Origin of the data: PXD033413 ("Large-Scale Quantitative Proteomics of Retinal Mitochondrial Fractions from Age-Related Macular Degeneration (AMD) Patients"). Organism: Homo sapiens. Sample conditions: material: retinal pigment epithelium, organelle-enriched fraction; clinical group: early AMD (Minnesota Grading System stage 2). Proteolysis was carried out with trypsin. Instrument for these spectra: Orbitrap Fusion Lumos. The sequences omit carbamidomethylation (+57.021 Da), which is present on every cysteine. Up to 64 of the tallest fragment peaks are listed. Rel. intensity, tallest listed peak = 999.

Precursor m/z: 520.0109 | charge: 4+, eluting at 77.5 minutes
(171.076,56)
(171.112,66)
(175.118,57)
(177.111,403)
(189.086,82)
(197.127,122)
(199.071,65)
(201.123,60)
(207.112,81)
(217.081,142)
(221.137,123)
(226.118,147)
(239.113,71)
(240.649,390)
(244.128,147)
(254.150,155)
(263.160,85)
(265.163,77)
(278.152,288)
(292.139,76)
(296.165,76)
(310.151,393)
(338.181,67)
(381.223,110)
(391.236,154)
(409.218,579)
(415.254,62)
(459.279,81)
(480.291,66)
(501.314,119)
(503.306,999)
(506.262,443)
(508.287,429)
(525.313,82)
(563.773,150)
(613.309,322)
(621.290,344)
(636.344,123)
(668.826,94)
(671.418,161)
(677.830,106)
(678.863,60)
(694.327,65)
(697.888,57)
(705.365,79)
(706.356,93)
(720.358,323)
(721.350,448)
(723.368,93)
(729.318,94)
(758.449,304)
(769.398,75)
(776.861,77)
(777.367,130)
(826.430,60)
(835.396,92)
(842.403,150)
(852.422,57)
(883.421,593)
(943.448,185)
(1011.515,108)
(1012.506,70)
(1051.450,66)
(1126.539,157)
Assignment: ATHVVQSEVDKYVDDIMK
Certainty: very high, 99%
PTMs: none
Molecular formula: C90H145N23O31S
Calculated monoisotopic mass: 2076.0198 Da
Intensity explained: 58%
Protein: ELMO domain-containing protein 2 (ELMOD2, Q8IZ81)
Position in protein: 62-79
Order not shown by the fragments: A1-H3, M17-K18
Ions assigned:
883.421: y7
409.218: b4
721.350: y12 2+
506.262: y4
508.287: b5
310.151: b3
621.290: y5
720.358: y6
613.309: y10 2+
278.152: y2
1126.539: y9
391.236: y3
563.773: y9 2+
244.128: int(DK)
217.081: int(SE)
777.367: y13-NH3 2+ isotope
636.344: b6
381.223: a4
1011.515: y8
677.830: y11 2+
668.826: y11-H2O 2+
706.356: b7-NH3
835.396: b8-NH3
189.086: int(SE-CO)
705.365: b7-H2O
776.861: y13-NH3 2+
292.139: b3-H2O
239.113: int(TH)
338.181: int(THV)
480.291: a5
199.071: int(SE-H2O)
852.422: b8